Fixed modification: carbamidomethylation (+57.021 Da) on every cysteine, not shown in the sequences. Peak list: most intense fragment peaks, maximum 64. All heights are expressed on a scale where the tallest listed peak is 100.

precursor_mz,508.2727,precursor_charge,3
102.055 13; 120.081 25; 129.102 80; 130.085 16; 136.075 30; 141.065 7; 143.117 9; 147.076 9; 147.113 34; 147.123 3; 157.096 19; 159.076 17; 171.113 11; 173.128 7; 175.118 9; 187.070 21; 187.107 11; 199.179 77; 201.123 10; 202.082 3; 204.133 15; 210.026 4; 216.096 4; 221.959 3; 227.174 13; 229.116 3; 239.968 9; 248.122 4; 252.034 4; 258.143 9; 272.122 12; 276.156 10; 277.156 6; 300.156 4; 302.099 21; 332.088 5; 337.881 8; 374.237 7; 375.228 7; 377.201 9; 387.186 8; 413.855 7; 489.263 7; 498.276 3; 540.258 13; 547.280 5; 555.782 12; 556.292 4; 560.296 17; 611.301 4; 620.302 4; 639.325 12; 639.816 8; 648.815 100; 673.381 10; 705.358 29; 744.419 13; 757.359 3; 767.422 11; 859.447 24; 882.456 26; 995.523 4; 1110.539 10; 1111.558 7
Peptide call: IIGEDIDKVYTEK
Confidence in the match: confident, 99%
Modified residues: none; Molecular formula: C68H111N15O24; Precursor mass error: +2.4 ppm; Share of listed intensity explained: 67%; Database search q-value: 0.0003; From protein: Phosphoglucomutase (pgcA, P18159); Organism: Bacillus subtilis; Observed mass: 1521.796 Da
Interpreted peaks:
102.055 13 immonium E; 120.081 25 ?; 129.102 80 y1-H2O; 130.085 16 y1-NH3; 136.075 30 immonium Y; 141.065 7 ?; 143.117 9 internal IG-CO; 147.076 9 ?; 147.113 34 y1; 147.123 3 ?; 157.096 19 ?; 159.076 17 internal GE-CO; 171.113 11 internal IG; 173.128 7 ?; 175.118 9 ?; 187.070 21 internal GE; 187.107 11 ?; 199.179 77 a2; 201.123 10 internal DI-CO; 202.082 3 ?; 204.133 15 ?; 210.026 4 ?; 216.096 4 ?; 221.959 3 ?; 227.174 13 b2; 229.116 3 internal DI; 239.968 9 ?; 248.122 4 ?; 252.034 4 ?; 258.143 9 y2-H2O; 272.122 12 ?; 276.156 10 y2; 277.156 6 ?; 300.156 4 internal IGE; 302.099 21 ?; 332.088 5 ?; 337.881 8 ?; 374.237 7 ?; 375.228 7 ?; 377.201 9 y3; 387.186 8 ?; 413.855 7 ?; 489.263 7 y8-H2O^2; 498.276 3 y8^2; 540.258 13 y4; 547.280 5 y9-NH3^2; 555.782 12 y9^2; 556.292 4 ?; 560.296 17 ?; 611.301 4 y10-H2O^2; 620.302 4 y10^2; 639.325 12 y5; 639.816 8 y11-H2O^2; 648.815 100 y11^2; 673.381 10 ?; 705.358 29 y12^2; 744.419 13 ?; 757.359 3 ?; 767.422 11 y6; 859.447 24 ?; 882.456 26 y7; 995.523 4 y8; 1110.539 10 y9; 1111.558 7 ?

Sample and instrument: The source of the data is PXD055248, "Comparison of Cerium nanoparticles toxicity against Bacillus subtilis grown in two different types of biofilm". Organism(s): Bacillus subtilis. The study compares the proteome of Bacillus subtilis grown in two biofilm modes, pellicle biofilm and swarming, and the bacterial response to cerium oxide and SiO2 nanoparticles at high and low concentrations in each mode. Shotgun proteomics was used to find differences linked to growth mode, such as sporulation, and to nanoparticle exposure, such as iron homeostasis. Sample conditions: strain: NCIB3610. The digesting enzyme was trypsin. These spectra were measured on Q Exactive.